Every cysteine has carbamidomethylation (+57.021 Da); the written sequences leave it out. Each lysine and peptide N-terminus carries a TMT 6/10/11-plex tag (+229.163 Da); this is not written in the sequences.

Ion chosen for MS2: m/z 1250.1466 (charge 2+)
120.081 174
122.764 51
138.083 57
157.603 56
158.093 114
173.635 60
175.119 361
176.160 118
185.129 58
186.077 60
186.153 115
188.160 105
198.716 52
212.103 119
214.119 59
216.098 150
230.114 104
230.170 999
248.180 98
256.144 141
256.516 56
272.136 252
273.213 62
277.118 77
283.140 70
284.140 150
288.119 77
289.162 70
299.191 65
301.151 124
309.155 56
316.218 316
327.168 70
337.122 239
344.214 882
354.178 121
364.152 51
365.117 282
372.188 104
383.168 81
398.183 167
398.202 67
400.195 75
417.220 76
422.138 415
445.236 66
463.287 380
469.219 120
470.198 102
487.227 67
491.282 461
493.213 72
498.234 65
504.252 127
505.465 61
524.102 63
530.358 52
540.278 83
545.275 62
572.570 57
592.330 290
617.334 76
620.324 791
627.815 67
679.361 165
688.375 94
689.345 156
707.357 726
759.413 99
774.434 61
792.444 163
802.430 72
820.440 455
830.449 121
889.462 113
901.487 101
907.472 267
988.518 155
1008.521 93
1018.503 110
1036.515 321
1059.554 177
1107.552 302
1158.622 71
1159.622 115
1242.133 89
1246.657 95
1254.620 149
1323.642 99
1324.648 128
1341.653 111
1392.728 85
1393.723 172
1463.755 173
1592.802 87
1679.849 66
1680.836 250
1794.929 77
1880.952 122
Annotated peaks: {"120.081": "immonium F", "158.093": "y1-17", "175.119": "y1", "185.129": "int(AL)", "212.103": "int(ASA-18)", "214.119": "int(AAA)", "216.098": "int(SQ)", "230.114": "int(ASA)", "230.170": "tag ion", "272.136": "y2-17", "277.118": "int(FE)", "288.119": "int(SEA)", "289.162": "y2", "301.151": "int(ASAA)", "316.218": "a1", "344.214": "b1", "364.152": "int(FES)", "400.195": "y3-17", "417.220": "y3", "463.287": "a2", "487.227": "y4-17", "491.282": "b2", "504.252": "y4", "592.330": "a3", "617.334": "y5", "620.324": "b3", "679.361": "a4", "688.375": "y6", "689.345": "b4-18", "707.357": "b4", "759.413": "y7", "792.444": "a5", "802.430": "b5-18", "820.440": "b5", "830.449": "y8", "889.462": "b6-18", "901.487": "y9", "907.472": "b6", "988.518": "y10", "1008.521": "a7", "1018.503": "b7-18", "1036.515": "b7", "1059.554": "y11", "1107.552": "b8", "1158.622": "y12", "1254.620": "b9", "1323.642": "b10-18", "1324.648": "b10-18 13C", "1341.653": "b10", "1392.728": "y14", "1463.755": "y15", "1592.802": "y16", "1679.849": "y17"}
Leading candidate: NFESLSEAFSVASAAAALSQNR - 0.99
Mods: only the fixed ones
Intensity explained: 70%
Bonds covered: 21 of 21
Organism: Mus musculus
Measured neutral mass: 2498.279 Da
Order not shown by the fragments: none

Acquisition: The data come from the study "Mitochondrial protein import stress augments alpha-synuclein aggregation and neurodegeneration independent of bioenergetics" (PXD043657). Sample organism: Mus musculus. Experimental condition: material: spinal cord, Triton X-100 insoluble fraction; extract: 0.5% Triton X-100 insoluble fraction. Digest: trypsin. Which instrument? Orbitrap Fusion Lumos.